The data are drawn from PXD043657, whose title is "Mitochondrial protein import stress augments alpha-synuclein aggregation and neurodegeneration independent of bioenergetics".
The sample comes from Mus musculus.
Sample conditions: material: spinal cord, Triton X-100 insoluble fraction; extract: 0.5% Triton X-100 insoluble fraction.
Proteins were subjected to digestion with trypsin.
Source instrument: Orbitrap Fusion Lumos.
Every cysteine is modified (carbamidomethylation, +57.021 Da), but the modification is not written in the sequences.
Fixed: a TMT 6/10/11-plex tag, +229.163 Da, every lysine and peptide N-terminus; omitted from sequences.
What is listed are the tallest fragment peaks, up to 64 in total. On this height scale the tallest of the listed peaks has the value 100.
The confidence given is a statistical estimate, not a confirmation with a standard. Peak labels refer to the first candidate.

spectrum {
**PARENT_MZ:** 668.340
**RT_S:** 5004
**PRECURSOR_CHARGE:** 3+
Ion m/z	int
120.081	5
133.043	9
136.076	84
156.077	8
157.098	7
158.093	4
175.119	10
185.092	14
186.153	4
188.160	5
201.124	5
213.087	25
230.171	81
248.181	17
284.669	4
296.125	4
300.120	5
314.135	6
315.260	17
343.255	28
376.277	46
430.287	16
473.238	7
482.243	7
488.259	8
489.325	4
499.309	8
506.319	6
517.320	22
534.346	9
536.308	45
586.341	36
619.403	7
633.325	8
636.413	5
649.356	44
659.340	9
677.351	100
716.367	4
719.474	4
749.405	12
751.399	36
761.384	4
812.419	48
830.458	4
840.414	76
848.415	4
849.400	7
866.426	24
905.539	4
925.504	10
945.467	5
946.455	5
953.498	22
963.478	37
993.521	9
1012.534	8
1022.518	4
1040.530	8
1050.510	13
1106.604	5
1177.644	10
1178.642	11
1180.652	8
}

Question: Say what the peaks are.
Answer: 677.351 -> b4, 136.076 -> Imm-Y, 230.171 -> intact tag, 840.414 -> b5, 812.419 -> a5, 376.277 -> y1, 536.308 -> y2, 649.356 -> a4, 963.478 -> y6, 751.399 -> y4, 343.255 -> b1, 213.087 -> int(PD), 866.426 -> y5, 953.498 -> b6, 517.320 -> b3, 315.260 -> a1, 430.287 -> b2, 185.092 -> int(SP), 1050.510 -> y7, 925.504 -> a6, 659.340 -> b4-H2O, 133.043 -> Imm-C(cam), 633.325 -> y3-NH3, 499.309 -> b3-H2O, 1040.530 -> b7, 1012.534 -> a7, 849.400 -> y5-NH3, 473.238 -> y6-H2O(2+), 157.098 -> int(SP-CO), 482.243 -> y6(2+), 314.135 -> int(PDT), 201.124 -> int(LS), 300.120 -> int(SPD), 945.467 -> y6-H2O, 946.455 -> y6-NH3, 848.415 -> y5-H2O, 1022.518 -> b7-H2O, 489.325 -> a3, 296.125 -> int(PDT-H2O)

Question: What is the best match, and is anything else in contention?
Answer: LSSCYLSPDTNCK - 99%

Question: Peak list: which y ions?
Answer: y1, y2, y4, y5, y6 and y7.

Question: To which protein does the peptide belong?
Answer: CD109 antigen (Cd109, Q8R422), residues 1401 to 1413.

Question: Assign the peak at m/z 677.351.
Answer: At m/z 677.351: b4, corresponding to the first 4 residues (LSSC), charge 1+.

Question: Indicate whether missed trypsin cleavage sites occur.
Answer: There are none.